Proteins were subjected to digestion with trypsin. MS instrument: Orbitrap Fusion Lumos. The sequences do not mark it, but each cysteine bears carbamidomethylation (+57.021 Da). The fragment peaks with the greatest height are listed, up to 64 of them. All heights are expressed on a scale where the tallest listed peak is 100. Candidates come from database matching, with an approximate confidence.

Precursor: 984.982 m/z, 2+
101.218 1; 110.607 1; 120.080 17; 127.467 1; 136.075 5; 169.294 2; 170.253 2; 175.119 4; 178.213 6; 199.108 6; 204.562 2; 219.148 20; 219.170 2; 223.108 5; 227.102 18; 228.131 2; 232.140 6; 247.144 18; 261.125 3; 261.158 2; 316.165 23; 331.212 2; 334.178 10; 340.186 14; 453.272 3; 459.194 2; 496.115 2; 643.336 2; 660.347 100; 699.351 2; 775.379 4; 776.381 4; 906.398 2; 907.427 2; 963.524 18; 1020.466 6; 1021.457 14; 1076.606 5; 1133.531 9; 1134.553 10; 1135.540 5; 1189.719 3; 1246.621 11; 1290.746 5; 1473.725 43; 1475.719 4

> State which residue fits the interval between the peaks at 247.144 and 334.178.
The peaks are 87.034 apart, matching serine (S) with residue mass 87.032.

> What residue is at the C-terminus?
That is arginine (R).

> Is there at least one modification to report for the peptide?
No, there is none to report.

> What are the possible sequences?
FVSYPEILNMDPMTVGR - confident

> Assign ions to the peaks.
immonium F	120.080
immonium Y	136.075
y1	175.119
PE-CO internal	199.108
a2	219.148
PE internal	227.102
y2	232.140
b2	247.144
YP internal	261.125
b3-H2O	316.165
y3	331.212
b3	334.178
PEI internal	340.186
PEIL internal	453.272
y6-NH3	643.336
y6	660.347
y7	775.379
y9	1020.466
y10	1133.531
y11	1246.621

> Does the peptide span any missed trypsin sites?
No missed sites.

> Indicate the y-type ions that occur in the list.
y1, y2, y3, y6, y7, y9, y10 and y11.

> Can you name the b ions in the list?
b2 and b3.